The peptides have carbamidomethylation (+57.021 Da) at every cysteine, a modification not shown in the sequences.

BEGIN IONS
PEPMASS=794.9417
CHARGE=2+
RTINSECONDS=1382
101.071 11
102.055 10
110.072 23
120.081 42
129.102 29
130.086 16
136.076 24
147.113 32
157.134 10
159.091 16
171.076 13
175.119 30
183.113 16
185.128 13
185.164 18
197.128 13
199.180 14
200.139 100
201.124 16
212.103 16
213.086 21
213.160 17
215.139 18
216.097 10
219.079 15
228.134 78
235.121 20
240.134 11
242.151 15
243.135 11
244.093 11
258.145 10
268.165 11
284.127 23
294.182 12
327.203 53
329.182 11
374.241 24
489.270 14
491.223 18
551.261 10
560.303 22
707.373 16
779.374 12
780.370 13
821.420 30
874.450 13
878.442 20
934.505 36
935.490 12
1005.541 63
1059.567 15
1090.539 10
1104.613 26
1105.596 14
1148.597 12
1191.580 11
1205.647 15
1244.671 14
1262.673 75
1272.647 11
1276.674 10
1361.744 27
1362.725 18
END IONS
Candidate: NLVGTVAINFADGAVK (very high, 99%)
Modified residues: none; Formula: C71H117N19O22; Precursor error: +4.3 ppm; Protein match: AsmA protein (VC_1039, Q9KT66); Protein positions: 530-545; Taxon: Vibrio cholerae; Residues whose order the peaks leave open: N1-L2, A14-V15
Annotation:
* 120.081 = immonium F
* 129.102 = y1-H2O
* 130.086 = y1-NH3
* 147.113 = y1
* 157.134 = int. AI-CO
* 183.113 = int. TV-H2O
* 185.128 = int. AI
* 185.164 = int. LV-CO
* 200.139 = a2
* 201.124 = int. TV
* 213.160 = int. LV
* 228.134 = b2
* 240.134 = int. VGT-H2O
* 244.093 = int. ADG
* 258.145 = int. VGT
* 327.203 = b3
* 329.182 = int. GTVA
* 374.241 = y4
* 489.270 = y5
* 560.303 = y6
* 707.373 = y7
* 821.420 = y8
* 934.505 = y9
* 1005.541 = y10
* 1104.613 = y11
* 1205.647 = y12
* 1244.671 = y13-H2O
* 1262.673 = y13
* 1272.647 = b13
* 1361.744 = y14

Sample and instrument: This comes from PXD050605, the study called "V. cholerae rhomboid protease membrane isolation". Species: Vibrio cholerae O1 biovar El Tor str. N16961. Conditions of this sample: strain: N16961; material: membrane fraction; fraction: gel band 10. Protease for the digest: trypsin. These spectra were measured on Orbitrap Fusion Lumos.